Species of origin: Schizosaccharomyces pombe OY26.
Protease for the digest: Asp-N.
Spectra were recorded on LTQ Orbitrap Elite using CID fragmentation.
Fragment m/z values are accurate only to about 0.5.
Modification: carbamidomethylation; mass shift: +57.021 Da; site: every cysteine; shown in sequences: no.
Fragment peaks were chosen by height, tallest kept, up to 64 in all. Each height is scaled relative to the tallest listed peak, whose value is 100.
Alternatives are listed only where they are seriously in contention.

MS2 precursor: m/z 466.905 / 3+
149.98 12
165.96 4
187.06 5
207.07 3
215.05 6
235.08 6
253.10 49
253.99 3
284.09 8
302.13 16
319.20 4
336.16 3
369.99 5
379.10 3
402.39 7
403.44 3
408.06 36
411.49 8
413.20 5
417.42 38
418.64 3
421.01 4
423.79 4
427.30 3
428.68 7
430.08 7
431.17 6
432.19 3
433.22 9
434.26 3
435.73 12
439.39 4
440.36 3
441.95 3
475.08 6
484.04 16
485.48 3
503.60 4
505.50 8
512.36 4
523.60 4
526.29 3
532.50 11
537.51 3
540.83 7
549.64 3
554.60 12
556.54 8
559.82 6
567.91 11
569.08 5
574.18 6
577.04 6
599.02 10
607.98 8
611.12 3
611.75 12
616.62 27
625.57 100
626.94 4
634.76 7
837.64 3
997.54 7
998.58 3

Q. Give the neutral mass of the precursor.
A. 1397.693 Da, where the mass equals 3 times (m/z − 1.00728).

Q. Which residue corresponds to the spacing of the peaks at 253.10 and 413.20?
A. The residue matching the gap of 160.10 is cysteine (C) with carbamidomethylation, residue mass 160.03.

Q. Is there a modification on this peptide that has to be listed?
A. The answer is no.

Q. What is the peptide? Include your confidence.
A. DHCAKKLLPWM
Probability correct: 0.99
Competing matches: n/a

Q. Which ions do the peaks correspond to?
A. 149.98 is y1+; 235.08 is b2-H2O+; 253.10 is b2+; 336.16 is y2+; 413.20 is b3+; 417.42 is b10+++; 427.30 is b7++; 433.22 is y3+; 434.26 is y3+ isotope; 484.04 is b4+ or b8++; 532.50 is b9++; 625.57 is b10++

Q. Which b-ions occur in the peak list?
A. b2, b3, b7, b9 and b10.

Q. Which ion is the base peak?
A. At m/z 625.57 the ion is b10++, which denotes the first 10 residues (DHCAKKLLPW), charge 2+.